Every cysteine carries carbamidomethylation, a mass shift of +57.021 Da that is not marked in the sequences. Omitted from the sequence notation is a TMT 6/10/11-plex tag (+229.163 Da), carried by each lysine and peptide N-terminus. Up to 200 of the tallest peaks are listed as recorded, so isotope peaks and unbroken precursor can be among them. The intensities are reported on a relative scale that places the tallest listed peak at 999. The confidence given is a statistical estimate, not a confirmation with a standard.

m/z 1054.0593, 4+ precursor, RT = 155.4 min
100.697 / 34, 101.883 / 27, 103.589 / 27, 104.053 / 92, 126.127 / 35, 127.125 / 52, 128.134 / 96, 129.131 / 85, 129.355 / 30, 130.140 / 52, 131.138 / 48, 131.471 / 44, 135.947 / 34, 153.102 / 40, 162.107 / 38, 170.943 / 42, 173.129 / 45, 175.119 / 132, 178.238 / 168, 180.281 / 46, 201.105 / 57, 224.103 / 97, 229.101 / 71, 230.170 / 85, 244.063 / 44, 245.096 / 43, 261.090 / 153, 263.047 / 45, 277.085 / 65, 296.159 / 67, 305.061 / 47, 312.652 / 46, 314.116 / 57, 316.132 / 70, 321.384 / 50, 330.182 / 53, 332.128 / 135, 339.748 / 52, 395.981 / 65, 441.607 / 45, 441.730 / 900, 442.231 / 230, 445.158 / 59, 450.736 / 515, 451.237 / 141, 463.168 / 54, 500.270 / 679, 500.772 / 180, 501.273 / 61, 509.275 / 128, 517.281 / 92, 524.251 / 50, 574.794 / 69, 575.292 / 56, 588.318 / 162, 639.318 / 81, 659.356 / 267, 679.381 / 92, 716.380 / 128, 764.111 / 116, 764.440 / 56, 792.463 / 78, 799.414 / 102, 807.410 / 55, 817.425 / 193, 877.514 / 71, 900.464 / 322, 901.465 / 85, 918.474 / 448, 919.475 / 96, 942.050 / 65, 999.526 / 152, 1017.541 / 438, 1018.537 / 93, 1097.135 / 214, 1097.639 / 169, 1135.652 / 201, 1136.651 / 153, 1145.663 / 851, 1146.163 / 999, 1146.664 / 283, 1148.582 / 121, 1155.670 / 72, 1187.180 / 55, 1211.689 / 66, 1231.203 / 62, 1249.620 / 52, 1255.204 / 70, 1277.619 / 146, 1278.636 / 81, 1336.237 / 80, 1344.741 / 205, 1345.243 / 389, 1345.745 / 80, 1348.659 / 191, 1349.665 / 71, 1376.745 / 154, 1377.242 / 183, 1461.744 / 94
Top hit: GTEAAGTTVMEAIPMSM[Oxidation]PPTIQFNKPFVIILYDR
Conf.: tentative
Also possible: GTEAAGTTVMEAIPM[Oxidation]SMPPTIQFNKPFVIILYDR (tentative)
Same sequence; the site is what is uncertain.
Identified fragments (first sequence): 104.053: Imm-M | 126.127: reporter ion | 127.125: reporter ion | 128.134: reporter ion | 129.131: reporter ion | 130.140: reporter ion | 131.138: reporter ion | 175.119: y1 | 201.105: internal-PM-28 | 229.101: internal-PM | 230.170: intact tag | 245.096: internal-M[Oxidation]P | 261.090: internal-ME | 296.159: internal-PPT | 314.116: internal-MEA-18 | 316.132: internal-PMS | 332.128: internal-MEA | 463.168: internal-PMSM[Oxidation] | 517.281: b3 | 588.318: b4 | 659.356: b5 | 679.381: y5 | 716.380: b6 | 764.111: y17^3 | 764.440: y17^3 iso1 | 792.463: y6 | 799.414: b7-18 | 817.425: b7 | 877.514: y12^2 | 900.464: b8-18 | 901.465: b8-18 iso1 | 918.474: b8 | 919.475: b8 iso1 | 999.526: b9-18 | 1017.541: b9 | 1018.537: b9 iso1 | 1097.135: y16^2 | 1097.639: y16^2 iso1 | 1135.652: y9 | 1136.651: y9 iso1 | 1145.663: y17^2 | 1146.163: y17^2 iso1 | 1146.664: y17^2 iso2 | 1148.582: b10 | 1277.619: b11 | 1344.741: y21-64^2 | 1345.243: y21-64^2 iso1 | 1345.745: y21-64^2 iso2 | 1348.659: b12 | 1349.665: b12 iso1 | 1376.745: y21^2 | 1377.242: y21^2 iso1 | 1461.744: b13

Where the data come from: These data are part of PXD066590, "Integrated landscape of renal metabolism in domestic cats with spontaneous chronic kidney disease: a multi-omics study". In terms of species, the sample is from Felis catus. The sample: material: kidney medulla. Proteolysis: trypsin. Instrument: Orbitrap Fusion Lumos.